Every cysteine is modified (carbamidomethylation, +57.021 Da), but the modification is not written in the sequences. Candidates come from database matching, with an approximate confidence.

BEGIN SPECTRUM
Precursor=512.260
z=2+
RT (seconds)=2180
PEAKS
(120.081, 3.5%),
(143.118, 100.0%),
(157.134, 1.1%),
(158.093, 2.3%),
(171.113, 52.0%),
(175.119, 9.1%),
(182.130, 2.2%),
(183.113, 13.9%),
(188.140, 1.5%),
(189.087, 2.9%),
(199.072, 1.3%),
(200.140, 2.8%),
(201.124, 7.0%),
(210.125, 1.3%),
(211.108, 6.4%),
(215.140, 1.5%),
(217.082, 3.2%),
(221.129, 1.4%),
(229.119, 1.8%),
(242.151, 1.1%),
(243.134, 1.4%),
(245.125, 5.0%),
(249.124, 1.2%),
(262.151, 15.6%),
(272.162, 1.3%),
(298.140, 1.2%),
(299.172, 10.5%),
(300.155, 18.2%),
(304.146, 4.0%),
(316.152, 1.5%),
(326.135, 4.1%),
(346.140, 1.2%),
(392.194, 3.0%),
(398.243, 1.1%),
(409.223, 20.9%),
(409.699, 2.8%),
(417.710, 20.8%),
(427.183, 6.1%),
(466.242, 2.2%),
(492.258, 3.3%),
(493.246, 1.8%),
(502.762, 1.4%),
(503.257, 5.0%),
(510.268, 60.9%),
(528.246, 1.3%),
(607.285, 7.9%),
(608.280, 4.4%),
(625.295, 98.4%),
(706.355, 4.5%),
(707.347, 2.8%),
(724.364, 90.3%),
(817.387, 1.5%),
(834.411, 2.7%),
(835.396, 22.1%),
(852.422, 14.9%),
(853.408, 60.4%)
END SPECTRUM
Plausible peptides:
  GLQ(deam)VDTFSR (85%)
  GLQVDTFSR isolated at M+1 (15%)
Mods: deamidation on Q3; Chemical formula: C44H70N12O16; Calculated monoisotopic mass: 1022.5033 Da; Matched intensity: 85%; Protein: Serpin A12 (SERPINA12, Q8IW75); Position in protein: 286-294; Organism: Homo sapiens; Observed mass: 1022.505 Da; Order taken from the database: G1-L2
Ions assigned (best match): 175.12: y1 +R, 262.15: y2 +S, 409.22: y3 +F, 510.27: y4 +T, 625.30: y5 +D, 724.36: y6 +V, 853.41: y7 +Q(deam), 171.11: b2 +GL, 300.16: b3 +Q(deam), 158.09: y1-NH3, 245.13: y2-NH3, 392.19: y3-NH3, 492.26: y4-H2O, 493.25: y4-NH3, 607.29: y5-H2O, 304.15: y5-H2O++, 706.36: y6-H2O, 835.40: y7-H2O, 143.12: a2, 272.16: a3, 503.26: prec-H2O++, 189.09: int(DT-CO), 199.07: int(DT-H2O), 201.12: int(Q(deam)V-CO), 215.14: int(LQ(deam)-CO), 217.08: int(DT), 221.13: int(TF-CO), 229.12: int(Q(deam)V), 243.13: int(LQ(deam)), 249.12: int(TF), 298.14: int(VDT-H2O), 316.15: int(VDT), 120.08: immonium F

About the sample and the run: This one is from Homo sapiens. The proteins had been digested by trypsin. The experiment used HCD for fragmentation.